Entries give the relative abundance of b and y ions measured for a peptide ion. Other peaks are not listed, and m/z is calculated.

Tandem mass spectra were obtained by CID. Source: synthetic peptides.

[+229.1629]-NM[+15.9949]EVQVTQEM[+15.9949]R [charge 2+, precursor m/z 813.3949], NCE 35
x 620.291, h 100, label b(3)
x 680.303, h 50, label y(5)
x 719.360, h 100, label b(4)
x 847.418, h 50, label b(5)
x 946.487, h 100, label b(6)
x 1006.499, h 50, label y(8)
x 1304.635, h 100, label b(9)

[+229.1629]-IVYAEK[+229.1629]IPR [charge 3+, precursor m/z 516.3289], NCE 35
x 175.119, h 6, label y(1)
x 272.172, h 11, label y(2)
x 343.254, h 14, label b(1)
x 371.760, h 82, label y(4)^2
x 385.256, h 4, label y(3)
x 436.282, h 3, label y(5)^2
x 442.323, h 15, label b(2)
x 471.800, h 8, label y(6)^2
x 553.332, h 14, label y(7)^2
x 581.865, h 97, label b(6)^2
x 602.866, h 52, label y(8)^2
x 605.386, h 10, label b(3)
x 638.407, h 100, label b(7)^2
x 676.423, h 9, label b(4)
x 686.934, h 17, label b(8)^2
x 742.514, h 2, label y(4)
x 805.466, h 24, label b(5)
x 871.556, h 2, label y(5)
x 942.593, h 2, label y(6)
x 1105.657, h 3, label y(7)

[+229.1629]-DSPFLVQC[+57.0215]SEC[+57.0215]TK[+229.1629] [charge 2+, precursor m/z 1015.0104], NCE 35
x 345.197, h 37, label b(1)
x 376.276, h 16, label y(1)
x 432.229, h 28, label b(2)
x 477.323, h 13, label y(2)
x 529.282, h 4, label b(3)
x 620.797, h 2, label y(8)^2
x 637.354, h 40, label y(3)
x 676.350, h 57, label b(4)
x 677.339, h 14, label y(9)^2
x 766.397, h 17, label y(4)
x 789.434, h 100, label b(5)
x 799.399, h 8, label y(11)^2
x 842.915, h 4, label y(12)^2
x 853.429, h 40, label y(5)
x 888.503, h 96, label b(6)
x 1016.561, h 4, label b(7)
x 1141.518, h 96, label y(7)
x 1176.592, h 13, label b(8)
x 1240.586, h 81, label y(8)
x 1263.624, h 5, label b(9)
x 1353.670, h 30, label y(9)
x 1392.667, h 20, label b(10)
x 1500.739, h 8, label y(10)
x 1552.697, h 7, label b(11)
x 1597.792, h 45, label y(11)
x 1653.745, h 7, label b(12)
x 1684.824, h 45, label y(12)

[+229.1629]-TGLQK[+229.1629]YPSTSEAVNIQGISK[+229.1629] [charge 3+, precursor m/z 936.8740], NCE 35
x 331.218, h 2, label b(1)
x 376.276, h 18, label y(1)
x 463.308, h 41, label y(2)
x 493.824, h 20, label b(5)^2
x 494.803, h 4, label y(7)^2
x 544.337, h 2, label y(8)^2
x 575.355, h 22, label b(6)^2
x 576.392, h 8, label y(3)
x 633.413, h 49, label y(4)
x 644.377, h 6, label y(10)^2
x 667.398, h 2, label b(8)^2
x 717.922, h 10, label b(9)^2
x 738.417, h 6, label y(12)^2
x 761.472, h 49, label y(5)
x 825.959, h 51, label b(11)^2
x 830.459, h 49, label y(14)^2
x 861.477, h 55, label b(12)^2
x 874.556, h 24, label y(6)
x 911.012, h 84, label b(13)^2
x 911.991, h 43, label y(15)^2
x 968.033, h 100, label b(14)^2
x 986.640, h 18, label b(5)
x 988.599, h 57, label y(7)
x 1024.575, h 69, label b(15)^2
x 1087.667, h 16, label y(8)
x 1088.604, h 71, label b(16)^2
x 1090.620, h 6, label y(16)^2
x 1117.115, h 24, label b(17)^2
x 1149.703, h 16, label b(6)
x 1154.649, h 8, label y(17)^2
x 1158.704, h 16, label y(9)
x 1173.657, h 43, label b(18)^2
x 1217.173, h 22, label b(19)^2
x 1239.702, h 12, label y(19)^2
x 1287.747, h 4, label y(10)
x 1374.779, h 6, label y(11)
x 1434.836, h 2, label b(9)
x 1475.827, h 4, label y(12)
x 1659.911, h 10, label y(14)
x 1821.016, h 6, label b(13)
x 1822.975, h 4, label y(15)

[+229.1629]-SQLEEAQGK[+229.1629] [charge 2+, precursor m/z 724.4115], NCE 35
x 316.700, h 3, label y(4)^2
x 317.202, h 21, label b(1)
x 376.276, h 29, label y(1)
x 433.297, h 79, label y(2)
x 445.261, h 50, label b(2)
x 445.743, h 13, label y(6)^2
x 558.345, h 45, label b(3)
x 561.356, h 49, label y(3)
x 566.314, h 3, label y(8)^2
x 632.393, h 100, label y(4)
x 687.387, h 88, label b(4)
x 761.435, h 67, label y(5)
x 816.430, h 91, label b(5)
x 887.467, h 41, label b(6)
x 890.478, h 67, label y(6)
x 1003.562, h 50, label y(7)
x 1015.526, h 57, label b(7)
x 1072.547, h 21, label b(8)
x 1131.621, h 17, label y(8)

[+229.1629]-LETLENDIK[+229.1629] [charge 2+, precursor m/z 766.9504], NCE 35
x 343.254, h 12, label b(1)
x 359.718, h 1, label y(4)^2
x 376.276, h 22, label y(1)
x 472.297, h 23, label b(2)
x 489.360, h 100, label y(2)
x 573.345, h 15, label b(3)
x 604.387, h 7, label y(3)
x 686.429, h 14, label b(4)
x 718.430, h 20, label y(4)
x 815.471, h 20, label b(5)
x 847.472, h 15, label y(5)
x 929.514, h 7, label b(6)
x 960.556, h 11, label y(6)
x 1044.541, h 95, label b(7)
x 1061.604, h 21, label y(7)
x 1157.625, h 13, label b(8)
x 1190.647, h 13, label y(8)